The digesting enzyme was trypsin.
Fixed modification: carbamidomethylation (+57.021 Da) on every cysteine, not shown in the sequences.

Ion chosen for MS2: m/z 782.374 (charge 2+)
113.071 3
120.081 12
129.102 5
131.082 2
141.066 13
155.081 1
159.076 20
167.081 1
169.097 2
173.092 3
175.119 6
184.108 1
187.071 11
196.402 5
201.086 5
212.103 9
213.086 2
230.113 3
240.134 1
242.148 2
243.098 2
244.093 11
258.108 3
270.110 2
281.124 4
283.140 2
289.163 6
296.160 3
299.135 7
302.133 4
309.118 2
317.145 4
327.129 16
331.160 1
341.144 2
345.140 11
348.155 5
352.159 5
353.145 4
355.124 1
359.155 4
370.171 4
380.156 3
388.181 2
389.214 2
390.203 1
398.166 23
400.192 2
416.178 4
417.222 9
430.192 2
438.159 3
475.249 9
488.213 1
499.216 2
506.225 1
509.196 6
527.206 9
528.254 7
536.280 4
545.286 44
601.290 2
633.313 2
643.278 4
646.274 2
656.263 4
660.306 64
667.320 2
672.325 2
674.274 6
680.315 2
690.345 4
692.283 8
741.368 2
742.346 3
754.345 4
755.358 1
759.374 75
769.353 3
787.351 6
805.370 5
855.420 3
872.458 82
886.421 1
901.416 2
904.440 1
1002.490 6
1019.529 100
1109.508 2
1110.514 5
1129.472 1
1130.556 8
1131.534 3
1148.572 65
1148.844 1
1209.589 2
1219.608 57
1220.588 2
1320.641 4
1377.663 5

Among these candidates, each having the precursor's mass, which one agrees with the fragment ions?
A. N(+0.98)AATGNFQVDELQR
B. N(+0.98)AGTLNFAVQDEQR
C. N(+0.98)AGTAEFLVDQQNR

Option C. Tally of matched b and y ions: 7 for A, 7 for B and 19 for C.

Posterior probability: 99%
Identified fragments:
175.119: y1
289.163: y2
417.222: y3
545.286: y4
660.306: y5
759.374: y6
872.458: y7
1019.529: y8
1148.572: y9
1219.608: y10
1320.641: y11
1377.663: y12
187.071: b2
244.093: b3
345.140: b4
416.178: b5
692.283: b7
805.370: b8
904.440: b9
400.192: y3-17
528.254: y4-17
643.278: y5-17
741.368: y6-18
742.346: y6-17
1002.490: y8-17
1130.556: y9-18
1131.534: y9-17
327.129: b4-18
398.166: b5-18
527.206: b6-18
674.274: b7-18
886.421: b9-18
159.076: a2
317.145: a4
388.181: a5
155.081: internal TA-18
173.092: internal TA
201.086: internal AE
212.103: internal AGT-18
230.113: internal AGT
302.133: internal TAE
348.155: internal AEF
359.155: internal GTAE
390.203: internal EFL
120.081: imm(F)